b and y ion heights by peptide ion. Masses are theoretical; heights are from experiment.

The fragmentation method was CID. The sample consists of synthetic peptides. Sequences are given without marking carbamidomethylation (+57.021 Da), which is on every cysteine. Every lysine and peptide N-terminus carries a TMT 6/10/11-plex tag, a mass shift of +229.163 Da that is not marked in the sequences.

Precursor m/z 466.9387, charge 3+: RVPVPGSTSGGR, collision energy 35
[
m=175.119;h=19 y1
m=193.639;h=15 b1^2
m=239.124;h=4 y5^2
m=243.174;h=11 b2^2
m=289.162;h=9 y3
m=291.700;h=15 b3^2
m=311.151;h=4 y7^2
m=341.234;h=57 b4^2
m=359.678;h=85 y8^2
m=376.194;h=45 y4
m=386.271;h=17 b1
m=389.760;h=28 b5^2
m=409.212;h=19 y9^2
m=418.271;h=30 b6^2
m=461.787;h=11 b7^2
m=477.242;h=19 y5
m=485.340;h=15 b2
m=507.272;h=15 y11^2
m=512.311;h=28 b8^2
m=555.827;h=40 b9^2
m=564.274;h=53 y6
m=582.393;h=9 b3
m=584.338;h=55 b10^2
m=612.849;h=43 b11^2
m=621.295;h=83 y7
m=681.461;h=40 b4
m=718.348;h=100 y8
m=778.514;h=2 b5
m=835.535;h=2 b6
m=914.469;h=9 y10
]

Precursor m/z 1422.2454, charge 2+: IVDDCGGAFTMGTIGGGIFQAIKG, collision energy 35
[
m=433.297;h=11 y2
m=442.323;h=6 b2
m=546.381;h=7 y3
m=557.350;h=32 b3
m=617.418;h=14 y4
m=672.377;h=49 b4
m=745.477;h=13 y5
m=832.407;h=7 b5
m=889.429;h=8 b6
m=892.545;h=21 y6
m=914.005;h=1 y16^2
m=946.450;h=16 b7
m=949.524;h=3 y17^2
m=978.035;h=1 y18^2
m=1005.629;h=7 y7
m=1006.545;h=3 y19^2
m=1017.487;h=33 b8
m=1062.651;h=14 y8
m=1086.561;h=3 y20^2
m=1119.672;h=22 y9
m=1164.556;h=35 b9
m=1176.694;h=83 y10
m=1201.588;h=2 y22^2
m=1251.122;h=4 y23^2
m=1265.603;h=21 b10
m=1289.778;h=24 y11
m=1384.729;h=95 b23^2
m=1390.826;h=100 y12
m=1396.644;h=22 b11
m=1447.847;h=39 y13
m=1453.665;h=11 b12
m=1554.713;h=17 b13
m=1578.888;h=19 y14
m=1667.797;h=24 b14
m=1679.935;h=23 y15
m=1724.818;h=9 b15
m=1781.840;h=7 b16
m=1827.004;h=15 y16
m=1838.861;h=5 b17
m=1898.041;h=5 y17
m=1951.946;h=9 b18
m=1955.062;h=4 y18
]

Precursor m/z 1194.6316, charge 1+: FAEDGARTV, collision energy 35
[
m=377.239;h=1 b1
m=448.276;h=2 b2
m=503.294;h=100 y5
m=577.318;h=5 b3
m=618.321;h=17 y6
m=692.345;h=23 b4
m=747.363;h=1 y7
m=749.367;h=3 b5
m=818.400;h=3 y8
m=820.404;h=6 b6
m=976.505;h=19 b7
m=1077.553;h=9 b8
]

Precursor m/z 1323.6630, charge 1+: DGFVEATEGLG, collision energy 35
[
m=402.219;h=3 b2
m=476.235;h=2 y5
m=549.287;h=17 b3
m=648.355;h=20 b4
m=777.398;h=51 b5
m=848.435;h=40 b6
m=922.452;h=1 y9
m=949.483;h=28 b7
m=979.473;h=2 y10
m=1078.525;h=68 b8
m=1135.547;h=59 b9
m=1248.631;h=100 b10
]

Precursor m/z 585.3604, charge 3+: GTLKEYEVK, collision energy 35
[
m=287.192;h=4 b1
m=376.276;h=52 y1
m=388.239;h=13 b2
m=429.794;h=48 b4^2
m=475.344;h=78 y2
m=494.316;h=100 b5^2
m=501.323;h=13 b3
m=575.847;h=35 b6^2
m=604.387;h=30 y3
m=627.379;h=35 y6^2
m=640.369;h=100 b7^2
m=683.921;h=35 y7^2
m=689.903;h=57 b8^2
m=734.445;h=26 y8^2
m=767.450;h=65 y4
m=896.493;h=22 y5
m=987.624;h=4 b5
m=1279.730;h=4 b7
]

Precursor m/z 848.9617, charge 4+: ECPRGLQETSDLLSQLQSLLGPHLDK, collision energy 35
[
m=359.213;h=5 b1
m=371.226;h=15 y4^2
m=376.276;h=53 y1
m=386.702;h=5 b4^2
m=419.753;h=29 y5^2
m=448.264;h=25 y6^2
m=471.755;h=3 b6^2
m=483.959;h=2 y11^3
m=491.303;h=32 y2
m=504.806;h=27 y7^2
m=519.243;h=3 b2
m=526.645;h=3 y12^3
m=535.784;h=5 b7^2
m=555.656;h=3 y13^3
m=561.348;h=10 y8^2
m=593.351;h=3 y14^3
m=600.306;h=24 b8^2
m=604.387;h=42 y3
m=616.296;h=2 b3
m=631.045;h=2 y15^3
m=650.829;h=9 b9^2
m=668.893;h=8 y10^2
m=669.388;h=6 y16^3
m=694.346;h=9 b10^2
m=698.398;h=4 y17^3
m=725.435;h=18 y11^2
m=732.081;h=7 y18^3
m=741.446;h=24 y4
m=751.859;h=57 b11^2
m=772.397;h=6 b4
m=775.095;h=3 y19^3
m=789.464;h=16 y12^2
m=808.401;h=87 b12^2
m=817.781;h=29 y20^3
m=829.419;h=29 b5
m=832.980;h=48 y13^2
m=838.498;h=34 y5
m=855.476;h=1 y21^3
m=864.943;h=67 b13^2
m=874.483;h=4 y22^3
m=889.522;h=13 y14^2
m=895.520;h=100 y6
m=908.459;h=24 b14^2
m=926.517;h=1 y23^3
m=930.487;h=27 b23^3
m=942.503;h=5 b6
m=946.064;h=16 y15^2
m=958.868;h=12 y24^3
m=968.181;h=21 b24^3
m=972.488;h=90 b15^2
m=1003.578;h=2 y16^2
m=1006.524;h=7 b25^3
m=1008.604;h=34 y7
m=1012.211;h=7 y25^3
m=1029.030;h=27 b16^2
m=1047.094;h=6 y17^2
m=1070.561;h=2 b7
m=1093.060;h=31 b17^2
m=1121.688;h=7 y8
m=1136.576;h=27 b18^2
m=1162.139;h=3 y19^2
m=1193.118;h=43 b19^2
m=1208.720;h=8 y9
m=1226.168;h=1 y20^2
m=1249.660;h=56 b20^2
m=1278.171;h=70 b21^2
m=1311.221;h=1 y22^2
m=1326.697;h=1 b22^2
m=1336.779;h=2 y10
m=1389.272;h=1 y23^2
m=1395.226;h=1 b23^2
m=1449.863;h=1 y11
m=1502.711;h=5 b11
m=1728.879;h=2 b13
]

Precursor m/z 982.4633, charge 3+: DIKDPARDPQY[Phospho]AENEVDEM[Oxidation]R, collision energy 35
[
m=322.154;h=1 y2
m=345.197;h=3 b1
m=408.273;h=2 b3^2
m=451.197;h=7 y3
m=458.281;h=1 b2
m=465.787;h=12 b4^2
m=514.313;h=2 b5^2
m=627.882;h=5 b7^2
m=665.292;h=2 y5
m=676.247;h=8 y10^2
m=685.396;h=39 b8^2
m=788.803;h=2 y12^2
m=794.335;h=2 y6
m=797.951;h=2 b10^2
m=815.539;h=4 b3
m=846.316;h=4 y13^2
m=908.378;h=5 y7
m=919.466;h=7 b11^2
m=924.367;h=6 y14^2
m=930.566;h=100 b4
m=959.885;h=33 y15^2
m=1008.412;h=51 y16^2
m=1019.506;h=3 b13^2
m=1027.619;h=2 b5
m=1037.420;h=1 y8
m=1076.527;h=2 b14^2
m=1098.656;h=1 b6
m=1108.458;h=3 y9
m=1141.049;h=3 b15^2
m=1190.583;h=4 b16^2
m=1248.096;h=22 b17^2
m=1254.757;h=1 b7
m=1301.096;h=4 y19^2
m=1312.618;h=2 b18^2
m=1351.487;h=3 y10
m=1369.784;h=2 b8
m=1386.135;h=2 b19^2
m=1479.546;h=2 y11
m=1576.599;h=14 y12
m=1691.625;h=1 y13
]

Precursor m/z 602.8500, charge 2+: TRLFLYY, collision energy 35
[
m=182.081;h=5 y1
m=331.218;h=2 b1
m=345.145;h=26 y2
m=374.239;h=15 b4^2
m=430.781;h=28 b5^2
m=458.229;h=2 y3
m=487.319;h=5 b2
m=512.313;h=100 b6^2
m=747.471;h=9 b4
m=860.556;h=32 b5
m=874.482;h=4 y6
m=1023.619;h=14 b6
]

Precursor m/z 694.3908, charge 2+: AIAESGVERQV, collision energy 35
[
m=301.207;h=42 b1
m=402.246;h=26 y3
m=414.291;h=40 b2
m=485.328;h=30 b3
m=531.289;h=7 y4
m=571.822;h=100 b9^2
m=614.371;h=72 b4
m=630.357;h=5 y5
m=635.851;h=44 b10^2
m=687.378;h=5 y6
m=701.403;h=14 b5
m=758.425;h=40 b6
m=774.410;h=88 y7
m=857.493;h=56 b7
m=903.453;h=28 y8
m=974.490;h=70 y9
m=986.536;h=60 b8
m=1087.574;h=53 y10
]